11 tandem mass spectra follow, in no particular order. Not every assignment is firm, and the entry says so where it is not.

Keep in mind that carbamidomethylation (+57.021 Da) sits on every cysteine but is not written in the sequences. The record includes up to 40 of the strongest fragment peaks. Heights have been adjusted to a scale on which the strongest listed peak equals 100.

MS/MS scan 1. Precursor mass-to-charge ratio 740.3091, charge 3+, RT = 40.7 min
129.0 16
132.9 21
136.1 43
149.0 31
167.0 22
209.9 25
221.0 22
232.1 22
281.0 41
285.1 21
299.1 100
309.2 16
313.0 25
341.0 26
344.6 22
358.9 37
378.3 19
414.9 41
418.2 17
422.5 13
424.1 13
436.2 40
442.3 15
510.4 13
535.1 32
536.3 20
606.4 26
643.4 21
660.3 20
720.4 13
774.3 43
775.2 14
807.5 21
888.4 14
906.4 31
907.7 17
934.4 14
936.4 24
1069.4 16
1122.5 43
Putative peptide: (+42.01)-YRNPSNCYGEESNAVCEK - 80%
Fragment annotation:
129.0 16 ?
132.9 21 ?
136.1 43 imm(Y)
149.0 31 ?
167.0 22 ?
209.9 25 ?
221.0 22 ?
232.1 22 ?
281.0 41 ?
285.1 21 ?
299.1 100 ?
309.2 16 ?
313.0 25 ?
341.0 26 ?
344.6 22 ?
358.9 37 ?
378.3 19 ?
414.9 41 ?
418.2 17 y3-H2O
422.5 13 ?
424.1 13 ?
436.2 40 y3
442.3 15 ?
510.4 13 ?
535.1 32 y4
536.3 20 ?
606.4 26 y5
643.4 21 y11^2+ or b5-NH3
660.3 20 b5
720.4 13 y6
774.3 43 b6
775.2 14 b6 isotope
807.5 21 b13^2+ or y7
888.4 14 ?
906.4 31 a7
907.7 17 ?
934.4 14 b7
936.4 24 y8
1069.4 16 a8
1122.5 43 y10

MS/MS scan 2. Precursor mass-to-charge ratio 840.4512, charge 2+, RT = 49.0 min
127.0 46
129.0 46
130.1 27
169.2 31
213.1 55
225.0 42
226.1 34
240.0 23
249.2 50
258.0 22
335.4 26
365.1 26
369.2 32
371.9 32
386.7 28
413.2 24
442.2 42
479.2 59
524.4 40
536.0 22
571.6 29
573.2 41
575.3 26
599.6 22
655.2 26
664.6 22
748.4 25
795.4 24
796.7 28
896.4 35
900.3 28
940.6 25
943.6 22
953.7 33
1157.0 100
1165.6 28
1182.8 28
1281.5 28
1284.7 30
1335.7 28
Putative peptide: not identified

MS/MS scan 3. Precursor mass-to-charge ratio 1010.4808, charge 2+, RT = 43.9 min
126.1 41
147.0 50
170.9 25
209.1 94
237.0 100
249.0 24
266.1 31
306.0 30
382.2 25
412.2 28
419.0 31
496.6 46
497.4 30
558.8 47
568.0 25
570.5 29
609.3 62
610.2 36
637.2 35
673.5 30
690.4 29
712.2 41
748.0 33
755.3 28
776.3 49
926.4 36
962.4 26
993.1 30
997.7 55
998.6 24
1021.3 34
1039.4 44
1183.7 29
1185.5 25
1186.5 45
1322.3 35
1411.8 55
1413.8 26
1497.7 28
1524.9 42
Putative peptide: unidentified

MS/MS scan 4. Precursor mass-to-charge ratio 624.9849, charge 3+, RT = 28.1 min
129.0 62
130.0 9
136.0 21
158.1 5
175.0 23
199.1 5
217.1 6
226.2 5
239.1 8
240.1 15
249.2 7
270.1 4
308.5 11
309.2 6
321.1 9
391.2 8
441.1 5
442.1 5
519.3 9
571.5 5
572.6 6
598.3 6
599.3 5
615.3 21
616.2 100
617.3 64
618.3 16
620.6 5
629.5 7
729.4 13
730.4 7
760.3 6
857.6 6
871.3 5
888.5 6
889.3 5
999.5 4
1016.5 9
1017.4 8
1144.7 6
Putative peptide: KATEGQGSEQKIPGATN(+0.98)R - 90%
Modifications: deamidation on N17; Theoretical neutral mass: 1871.9337 Da; Intensity explained: 45%; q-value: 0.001
Fragment annotation:
129.0 62 ?
130.0 9 ?
136.0 21 ?
158.1 5 y1-NH3
175.0 23 y1
199.1 5 ?
217.1 6 ?
226.2 5 ?
239.1 8 ?
240.1 15 ?
249.2 7 ?
270.1 4 ?
308.5 11 b6^2+ or y6^2+
309.2 6 ?
321.1 9 ?
391.2 8 y3
441.1 5 ?
442.1 5 ?
519.3 9 y5
571.5 5 ?
572.6 6 ?
598.3 6 ?
599.3 5 ?
615.3 21 b6
616.2 100 y6
617.3 64 ?
618.3 16 ?
620.6 5 ?
629.5 7 b12^2+
729.4 13 y7
730.4 7 y7 isotope
760.3 6 ?
857.6 6 y8
871.3 5 b9-NH3
888.5 6 b9
889.3 5 ?
999.5 4 b10-NH3
1016.5 9 b10
1017.4 8 ?
1144.7 6 b11

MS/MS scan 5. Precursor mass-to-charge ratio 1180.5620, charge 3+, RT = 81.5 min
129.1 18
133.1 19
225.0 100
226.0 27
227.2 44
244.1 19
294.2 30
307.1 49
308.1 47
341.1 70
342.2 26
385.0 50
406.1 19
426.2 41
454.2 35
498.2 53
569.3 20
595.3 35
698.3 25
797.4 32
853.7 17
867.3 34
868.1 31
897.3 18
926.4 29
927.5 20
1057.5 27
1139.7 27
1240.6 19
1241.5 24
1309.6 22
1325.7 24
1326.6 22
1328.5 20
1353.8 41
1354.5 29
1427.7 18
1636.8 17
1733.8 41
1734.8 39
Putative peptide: SHCIAEVEKDAIPENLPPLTADFAEDK(+27.99)DVCK - 65% or SHCIAEVEKDAIPENLPPLT(+27.99)ADFAEDKDVCK - 5%
Fragment annotation under the best match:
129.1 18 y1-H2O
133.1 19 ?
225.0 100 b2
226.0 27 ?
227.2 44 ?
244.1 19 ?
294.2 30 ?
307.1 49 y2
308.1 47 ?
341.1 70 ?
342.2 26 ?
385.0 50 b3
406.1 19 y3
426.2 41 ?
454.2 35 ?
498.2 53 b4
569.3 20 b5
595.3 35 ?
698.3 25 b6
797.4 32 b7
853.7 17 ?
867.3 34 y15^2+
868.1 31 ?
897.3 18 ?
926.4 29 b8
927.5 20 b8 isotope
1057.5 27 b19^2+
1139.7 27 y9
1240.6 19 b11
1241.5 24 ?
1309.6 22 ?
1325.7 24 y11
1326.6 22 y11 isotope
1328.5 20 ?
1353.8 41 b12
1354.5 29 ?
1427.7 18 ?
1636.8 17 y14
1733.8 41 y15
1734.8 39 y15 isotope

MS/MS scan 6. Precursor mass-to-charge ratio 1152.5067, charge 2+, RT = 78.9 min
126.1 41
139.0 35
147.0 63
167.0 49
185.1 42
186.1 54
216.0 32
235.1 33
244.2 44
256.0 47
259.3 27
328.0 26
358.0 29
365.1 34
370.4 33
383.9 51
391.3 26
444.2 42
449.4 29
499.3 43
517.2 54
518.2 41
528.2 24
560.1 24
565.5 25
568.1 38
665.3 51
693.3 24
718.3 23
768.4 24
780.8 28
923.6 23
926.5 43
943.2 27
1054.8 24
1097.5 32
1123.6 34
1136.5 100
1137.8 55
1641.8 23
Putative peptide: (+42.01)-AAANFFSASCVPCADQSSFPK - 90%
Modifications: acetylation on the N-terminus; Theoretical neutral mass: 2302.9987 Da; Intensity explained: 25%; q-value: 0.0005
Fragment annotation:
126.1 41 ?
139.0 35 ?
147.0 63 y1
167.0 49 ?
185.1 42 b2
186.1 54 ?
216.0 32 ?
235.1 33 ?
244.2 44 y2
256.0 47 ?
259.3 27 ?
328.0 26 ?
358.0 29 ?
365.1 34 ?
370.4 33 ?
383.9 51 ?
391.3 26 y3
444.2 42 ?
449.4 29 ?
499.3 43 ?
517.2 54 b5
518.2 41 ?
528.2 24 ?
560.1 24 ?
565.5 25 ?
568.1 38 ?
665.3 51 ?
693.3 24 y6
718.3 23 ?
768.4 24 y14-H2O^2+
780.8 28 ?
923.6 23 ?
926.5 43 ?
943.2 27 ?
1054.8 24 ?
1097.5 32 ?
1123.6 34 ?
1136.5 100 y10
1137.8 55 ?
1641.8 23 ?

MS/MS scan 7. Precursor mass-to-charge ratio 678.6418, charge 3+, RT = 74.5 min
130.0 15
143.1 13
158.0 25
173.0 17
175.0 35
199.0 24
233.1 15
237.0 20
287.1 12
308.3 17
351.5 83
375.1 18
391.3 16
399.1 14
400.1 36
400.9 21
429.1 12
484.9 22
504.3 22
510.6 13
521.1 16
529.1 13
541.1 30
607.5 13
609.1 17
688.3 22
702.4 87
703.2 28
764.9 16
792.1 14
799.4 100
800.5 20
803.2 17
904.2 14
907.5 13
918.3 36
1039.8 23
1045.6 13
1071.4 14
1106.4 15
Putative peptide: (+42.01)-DFVHFDDTSEPPTETVR - 80%
Fragment annotation:
130.0 15 a1
143.1 13 ?
158.0 25 b1
173.0 17 ?
175.0 35 y1
199.0 24 ?
233.1 15 ?
237.0 20 ?
287.1 12 b2-H2O
308.3 17 ?
351.5 83 y6^2+
375.1 18 y3
391.3 16 ?
399.1 14 ?
400.1 36 y7^2+
400.9 21 ?
429.1 12 ?
484.9 22 ?
504.3 22 y4
510.6 13 b8^2+
521.1 16 ?
529.1 13 ?
541.1 30 b4
607.5 13 y11-H2O^2+
609.1 17 ?
688.3 22 b5
702.4 87 y6
703.2 28 y6 isotope
764.9 16 ?
792.1 14 ?
799.4 100 y7
800.5 20 y7 isotope
803.2 17 b6
904.2 14 ?
907.5 13 ?
918.3 36 b7
1039.8 23 ?
1045.6 13 ?
1071.4 14 ?
1106.4 15 b9

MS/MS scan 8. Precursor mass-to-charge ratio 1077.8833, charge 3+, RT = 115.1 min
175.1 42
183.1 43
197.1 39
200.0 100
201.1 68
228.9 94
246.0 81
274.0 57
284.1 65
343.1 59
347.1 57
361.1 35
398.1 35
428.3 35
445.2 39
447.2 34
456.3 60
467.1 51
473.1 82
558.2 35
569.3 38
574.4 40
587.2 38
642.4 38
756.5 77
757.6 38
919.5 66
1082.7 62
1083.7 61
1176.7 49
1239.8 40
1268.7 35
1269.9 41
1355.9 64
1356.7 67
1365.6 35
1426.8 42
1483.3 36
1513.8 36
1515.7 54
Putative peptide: CISLLGMEGGGIAESQISASSVYYGILGLQR selected as M+2 - 90%
Modifications: only the fixed ones; Theoretical neutral mass: 3228.6159 Da; Intensity explained: 40%
Fragment annotation:
175.1 42 y1
183.1 43 ?
197.1 39 ?
200.0 100 ?
201.1 68 ?
228.9 94 ?
246.0 81 a2
274.0 57 b2
284.1 65 ?
343.1 59 ?
347.1 57 ?
361.1 35 b3
398.1 35 ?
428.3 35 ?
445.2 39 ?
447.2 34 ?
456.3 60 ?
467.1 51 ?
473.1 82 y4
558.2 35 ?
569.3 38 ?
574.4 40 ?
587.2 38 b5
642.4 38 ?
756.5 77 y7
757.6 38 y7 isotope
919.5 66 y8
1082.7 62 y9
1083.7 61 ?
1176.7 49 ?
1239.8 40 ?
1268.7 35 y11
1269.9 41 ?
1355.9 64 y12
1356.7 67 y12 isotope
1365.6 35 ?
1426.8 42 y13
1483.3 36 ?
1513.8 36 y14
1515.7 54 ?

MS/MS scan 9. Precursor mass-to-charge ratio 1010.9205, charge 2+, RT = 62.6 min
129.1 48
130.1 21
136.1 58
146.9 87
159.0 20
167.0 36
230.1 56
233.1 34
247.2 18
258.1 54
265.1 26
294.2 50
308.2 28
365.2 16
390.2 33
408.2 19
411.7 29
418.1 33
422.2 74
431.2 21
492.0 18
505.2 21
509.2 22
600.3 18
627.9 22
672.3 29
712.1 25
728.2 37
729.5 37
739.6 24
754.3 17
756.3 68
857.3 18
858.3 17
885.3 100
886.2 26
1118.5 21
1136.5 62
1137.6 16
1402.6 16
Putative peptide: (+26.02)-CACSNHEPYFGYSGAFK - 85%
Modifications: an acetaldehyde adduct on the N-terminus; Theoretical neutral mass: 2019.8244 Da; Intensity explained: 70%; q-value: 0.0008
Fragment annotation:
129.1 48 y1-H2O
130.1 21 ?
136.1 58 imm(Y)
146.9 87 y1
159.0 20 a1
167.0 36 ?
230.1 56 a2
233.1 34 ?
247.2 18 ?
258.1 54 b2
265.1 26 ?
294.2 50 y2
308.2 28 ?
365.2 16 y3
390.2 33 a3
408.2 19 ?
411.7 29 ?
418.1 33 b3
422.2 74 y4
431.2 21 ?
492.0 18 ?
505.2 21 b4
509.2 22 y5
600.3 18 ?
627.9 22 ?
672.3 29 y6
712.1 25 ?
728.2 37 ?
729.5 37 y7
739.6 24 ?
754.3 17 ?
756.3 68 b6
857.3 18 a7
858.3 17 ?
885.3 100 b7
886.2 26 b7 isotope
1118.5 21 y10-H2O
1136.5 62 y10
1137.6 16 y10 isotope
1402.6 16 y12

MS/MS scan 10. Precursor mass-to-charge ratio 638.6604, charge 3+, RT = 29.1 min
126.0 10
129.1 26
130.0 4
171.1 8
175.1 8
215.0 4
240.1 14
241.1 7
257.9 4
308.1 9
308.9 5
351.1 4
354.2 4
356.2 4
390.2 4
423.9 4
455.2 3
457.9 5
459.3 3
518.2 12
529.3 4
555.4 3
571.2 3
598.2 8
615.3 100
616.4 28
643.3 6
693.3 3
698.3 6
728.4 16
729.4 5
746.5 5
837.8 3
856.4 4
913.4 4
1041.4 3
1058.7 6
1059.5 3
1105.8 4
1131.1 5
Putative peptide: (+42.01)-KATEGQGSEQKIPGATNR - 30%
Fragment annotation:
126.0 10 ?
129.1 26 ?
130.0 4 ?
171.1 8 b1
175.1 8 y1
215.0 4 ?
240.1 14 ?
241.1 7 ?
257.9 4 ?
308.1 9 y6^2+
308.9 5 ?
351.1 4 ?
354.2 4 ?
356.2 4 ?
390.2 4 y3
423.9 4 ?
455.2 3 b4-NH3
457.9 5 ?
459.3 3 ?
518.2 12 y5
529.3 4 b5
555.4 3 ?
571.2 3 ?
598.2 8 y6-NH3
615.3 100 y6
616.4 28 y6 isotope
643.3 6 ?
693.3 3 y13^2+
698.3 6 ?
728.4 16 y7
729.4 5 y7 isotope
746.5 5 ?
837.8 3 ?
856.4 4 y8
913.4 4 b9-NH3
1041.4 3 ?
1058.7 6 ?
1059.5 3 ?
1105.8 4 ?
1131.1 5 ?

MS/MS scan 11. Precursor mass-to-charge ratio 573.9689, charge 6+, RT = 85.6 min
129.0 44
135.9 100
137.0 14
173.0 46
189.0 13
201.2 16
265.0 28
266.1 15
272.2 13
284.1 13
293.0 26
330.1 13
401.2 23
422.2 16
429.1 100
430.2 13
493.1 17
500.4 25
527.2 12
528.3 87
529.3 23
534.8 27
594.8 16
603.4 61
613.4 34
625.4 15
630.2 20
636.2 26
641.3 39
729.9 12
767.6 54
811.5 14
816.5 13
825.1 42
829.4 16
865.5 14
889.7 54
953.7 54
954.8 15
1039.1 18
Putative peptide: (+42.01)-RTEVLTSLYEEAVKEDNTIHWTRPQKPR - 30%
Fragment annotation:
129.0 44 ?
135.9 100 imm(Y)
137.0 14 ?
173.0 46 ?
189.0 13 ?
201.2 16 ?
265.0 28 b4^2+ or y4^2+
266.1 15 ?
272.2 13 y2
284.1 13 ?
293.0 26 ?
330.1 13 ?
401.2 23 a3
422.2 16 ?
429.1 100 b3
430.2 13 b3 isotope
493.1 17 ?
500.4 25 ?
527.2 12 ?
528.3 87 y4 or b4
529.3 23 ?
534.8 27 y8^2+
594.8 16 ?
603.4 61 y9^2+
613.4 34 ?
625.4 15 y5
630.2 20 ?
636.2 26 y15^3+ or b16^3+
641.3 39 b5
729.9 12 ?
767.6 54 b13^2+ or y12^2+
811.5 14 b7-H2O
816.5 13 ?
825.1 42 y13^2+
829.4 16 b7
865.5 14 y7-NH3
889.7 54 y14^2+
953.7 54 y15^2+ or b16^2+
954.8 15 ?
1039.1 18 ?

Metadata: The sample is from Danio rerio. The study characterises extracellular vesicles (exosomes) in zebrafish using CD63-pHluorin as a marker. EVs from cultured zebrafish fibroblasts were profiled first. Then EVs from dissociated 3 dpf embryos expressing CD63-pHluorin in the yolk syncytial layer were enriched by GFP-trap and compared with a background pull-down from non-expressing control embryos. Cleaved with trypsin. Acquisition details: instrument LTQ Orbitrap, fragmentation HCD. The fragment scans are low resolution (about ±0.5 m/z).